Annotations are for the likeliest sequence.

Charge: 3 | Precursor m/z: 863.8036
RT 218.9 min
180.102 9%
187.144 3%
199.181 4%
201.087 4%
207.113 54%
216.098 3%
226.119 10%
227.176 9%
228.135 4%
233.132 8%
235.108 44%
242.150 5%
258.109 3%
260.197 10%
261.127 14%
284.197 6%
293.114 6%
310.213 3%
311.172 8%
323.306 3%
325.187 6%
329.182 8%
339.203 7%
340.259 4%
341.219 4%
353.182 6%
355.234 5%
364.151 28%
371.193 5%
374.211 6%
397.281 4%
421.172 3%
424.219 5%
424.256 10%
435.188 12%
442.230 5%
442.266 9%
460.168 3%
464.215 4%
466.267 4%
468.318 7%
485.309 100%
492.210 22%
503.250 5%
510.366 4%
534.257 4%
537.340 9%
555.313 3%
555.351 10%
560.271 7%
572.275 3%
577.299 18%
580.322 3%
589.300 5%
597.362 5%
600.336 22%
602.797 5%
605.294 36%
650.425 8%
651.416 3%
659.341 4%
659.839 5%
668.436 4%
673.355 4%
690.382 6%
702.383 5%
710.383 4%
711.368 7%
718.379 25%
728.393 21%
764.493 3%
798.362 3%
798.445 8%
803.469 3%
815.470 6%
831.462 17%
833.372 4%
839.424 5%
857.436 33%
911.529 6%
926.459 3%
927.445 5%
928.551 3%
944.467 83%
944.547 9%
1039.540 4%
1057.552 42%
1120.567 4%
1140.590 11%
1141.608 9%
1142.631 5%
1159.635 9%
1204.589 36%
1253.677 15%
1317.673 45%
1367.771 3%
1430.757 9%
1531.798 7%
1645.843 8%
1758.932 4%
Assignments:
- 199.181: II-CO internal
- 201.087: EA internal
- 207.113: a2
- 216.098: NT internal
- 226.119: PQ internal
- 227.176: II internal
- 228.135: LN internal
- 233.132: LM[Oxidation]-CO internal
- 235.108: b2
- 242.150: QL internal
- 258.109: EQ internal
- 260.197: y2
- 261.127: LM[Oxidation] internal
- 284.197: GII internal
- 293.114: YE internal
- 311.172: LNT-H2O internal
- 329.182: LNT internal
- 339.203: PQL internal
- 340.259: IIL internal
- 341.219: LLN internal
- 355.234: AGII internal
- 364.151: b3
- 371.193: EAGI internal
- 374.211: ILM[Oxidation] internal
- 397.281: GIIL internal
- 421.172: YEAG internal
- 435.188: b4
- 442.266: LLNT internal
- 460.168: SEQD internal
- 464.215: a5
- 485.309: y4
- 492.210: b5
- 577.299: a6
- 600.336: y5
- 602.797: y10(2+)
- 605.294: b6
- 659.341: y11(2+)
- 659.839: y11(2+) M+1
- 690.382: a7
- 710.383: y6-H2O
- 711.368: y6-NH3
- 718.379: b7
- 728.393: y6
- 803.469: a8
- 831.462: b8
- 839.424: y7-H2O
- 857.436: y7
- 926.459: y8-H2O
- 927.445: y8-NH3
- 944.467: y8
- 944.547: b9
- 1039.540: y9-H2O
- 1057.552: y9
- 1140.590: y10-CH4SO
- 1159.635: b11
- 1204.589: y10
- 1253.677: y11-CH4SO
- 1317.673: y11
- 1430.757: y12
- 1531.798: y13
- 1645.843: y14
- 1758.932: y15
Candidates, best first:
- AYEAGIILLNTILM[Oxidation]LSEQDPQLK 0.99
Molecular formula: C116H193N27O37S
Theoretical neutral mass: 2588.3771 Da
Precursor error: +4.6 ppm
Share of listed intensity explained: 82%
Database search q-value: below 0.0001
Protein: E3 ubiquitin-protein ligase hyd (hyd, P51592)
Protein positions: 1172-1194
Protein's organism: Drosophila melanogaster
Neutral mass: 2588.389 Da
Order taken from the database: A1-Y2, P20-Q21, L22-K23

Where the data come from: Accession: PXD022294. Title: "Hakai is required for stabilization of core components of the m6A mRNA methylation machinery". The biological source of the sample is Drosophila melanogaster. The sample: strain: S2R+; material: cells; genotype: control knockdown (lacZ dsRNA). The proteins underwent trypsin digestion. Instrument: Q Exactive Plus, HCD.